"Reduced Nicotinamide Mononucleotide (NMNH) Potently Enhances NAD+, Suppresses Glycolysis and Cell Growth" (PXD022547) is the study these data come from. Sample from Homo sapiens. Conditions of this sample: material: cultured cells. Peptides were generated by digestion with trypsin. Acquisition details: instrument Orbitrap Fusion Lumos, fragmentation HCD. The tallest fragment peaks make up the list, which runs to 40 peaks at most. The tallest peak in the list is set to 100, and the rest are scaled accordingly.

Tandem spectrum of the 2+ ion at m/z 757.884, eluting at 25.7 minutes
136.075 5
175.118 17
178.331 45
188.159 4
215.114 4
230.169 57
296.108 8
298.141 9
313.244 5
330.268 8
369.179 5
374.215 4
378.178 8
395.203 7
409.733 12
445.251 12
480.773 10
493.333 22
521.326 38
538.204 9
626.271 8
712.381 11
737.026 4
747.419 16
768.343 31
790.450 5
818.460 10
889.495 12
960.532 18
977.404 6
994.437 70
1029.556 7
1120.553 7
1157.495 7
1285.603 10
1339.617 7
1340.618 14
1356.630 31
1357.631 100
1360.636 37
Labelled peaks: 175.12 is y1; 395.20 is y3; 626.27 is y5; 768.34 is y7; 994.44 is y9; 1157.50 is y10; 521.33 is b2; 747.42 is b4; 818.46 is b5; 409.73 is b5++; 889.50 is b6; 445.25 is b6++; 960.53 is b7; 480.77 is b7++; 1120.55 is b8; 215.11 is y2-NH3; 378.18 is y3-NH3; 538.20 is y4-NH3; 977.40 is y9-NH3; 330.27 is a1; 493.33 is a2; 298.14 is internal PEA; 136.08 is Y immonium; 230.17 is intact tag
Proposed sequence: [+229.1629]-KYPEAAAC[+57.0215]YGR (prob. 70%) / K[+229.1629]YPEAAAC[+57.0215]YGR (prob. 25%)
Taxon: Homo sapiens